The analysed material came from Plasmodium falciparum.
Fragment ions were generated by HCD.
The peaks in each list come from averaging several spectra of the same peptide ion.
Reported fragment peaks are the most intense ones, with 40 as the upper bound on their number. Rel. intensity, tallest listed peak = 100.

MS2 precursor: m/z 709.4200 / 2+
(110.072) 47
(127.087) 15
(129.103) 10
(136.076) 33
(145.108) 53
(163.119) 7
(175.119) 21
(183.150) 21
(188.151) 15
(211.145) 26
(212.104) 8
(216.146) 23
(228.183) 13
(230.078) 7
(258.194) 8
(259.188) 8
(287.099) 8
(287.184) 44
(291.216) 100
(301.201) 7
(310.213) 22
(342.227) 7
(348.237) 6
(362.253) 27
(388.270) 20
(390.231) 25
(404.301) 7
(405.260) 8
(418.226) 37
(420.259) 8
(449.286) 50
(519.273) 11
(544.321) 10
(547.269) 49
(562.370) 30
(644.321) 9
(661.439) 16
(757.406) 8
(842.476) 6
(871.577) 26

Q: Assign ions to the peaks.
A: 291.216 y_1; 362.253 y_2; 449.286 y_3; 562.370 y_4; 661.439 y_5; 871.577 y_7; 216.146 b_1; 287.184 b_2; 418.226 b_3; 547.269 b_4; 644.321 b_5; 757.406 b_6; 188.151 a_1; 259.188 a_2; 390.231 a_3; 519.273 a_4; 183.150 int(PI-CO); 211.145 int(PI); 310.213 int(PIV); 145.108 cleaved tag

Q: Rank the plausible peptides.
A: [iTRAQ4plex]-AAMEPIVISAK[iTRAQ4plex]
Match confidence: almost certain, 99%

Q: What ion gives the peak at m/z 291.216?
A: The peak at m/z 291.216 is y_1: the last residue (K), charge 1+.

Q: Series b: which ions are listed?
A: b1, b2, b3, b4, b5 and b6.

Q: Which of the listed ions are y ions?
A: y1, y2, y3, y4, y5 and y7.